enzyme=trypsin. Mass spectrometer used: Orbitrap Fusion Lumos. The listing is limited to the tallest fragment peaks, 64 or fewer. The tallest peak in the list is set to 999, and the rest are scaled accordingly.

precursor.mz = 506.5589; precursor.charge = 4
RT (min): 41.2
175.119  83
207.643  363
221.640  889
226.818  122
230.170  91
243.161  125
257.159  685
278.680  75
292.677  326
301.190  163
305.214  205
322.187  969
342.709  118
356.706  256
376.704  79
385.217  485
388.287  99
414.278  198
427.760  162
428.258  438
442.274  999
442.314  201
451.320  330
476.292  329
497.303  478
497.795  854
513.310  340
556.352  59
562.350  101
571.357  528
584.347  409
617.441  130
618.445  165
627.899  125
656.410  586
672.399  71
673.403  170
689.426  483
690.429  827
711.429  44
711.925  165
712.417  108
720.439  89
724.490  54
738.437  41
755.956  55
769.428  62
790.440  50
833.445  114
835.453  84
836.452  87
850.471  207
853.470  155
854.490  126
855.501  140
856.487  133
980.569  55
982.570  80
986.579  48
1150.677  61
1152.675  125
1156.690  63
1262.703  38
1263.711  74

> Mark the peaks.
y1 +K[TMTpro]	451.320
y2²⁺ +K[TMTpro]	442.314
y4²⁺ +EE	571.357
y5²⁺ +L	627.899
y6²⁺ +G	656.410
y7²⁺ +Q	720.439
y8²⁺ +A	755.956
b1 +[TMTpro]-H	442.274
b1²⁺	221.640
b2 +A	513.310
b2²⁺	257.159
b3 +A	584.347
b3²⁺	292.677
b4²⁺ +Q	356.706
b5 +G	769.428
b5²⁺	385.217
y4-H2O²⁺	562.350
y7-H2O²⁺	711.429
y7-NH3²⁺	711.925
b5-NH3²⁺	376.704
a1	414.278
a3	556.352
intact tag	305.214

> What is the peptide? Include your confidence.
[TMTpro]-HAAQGLEEK[TMTpro]K[TMTpro] - almost certain, 99%

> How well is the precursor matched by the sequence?
The theoretical value, m/z 506.5584, yields a relative error of +1.1 ppm.

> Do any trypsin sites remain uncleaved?
Count: 1. Location: after K9.

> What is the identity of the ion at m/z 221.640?
m/z 221.640: b1²⁺, the first residue (H), charge 2+.

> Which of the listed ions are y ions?
y1, y2, y4, y5, y6, y7 and y8.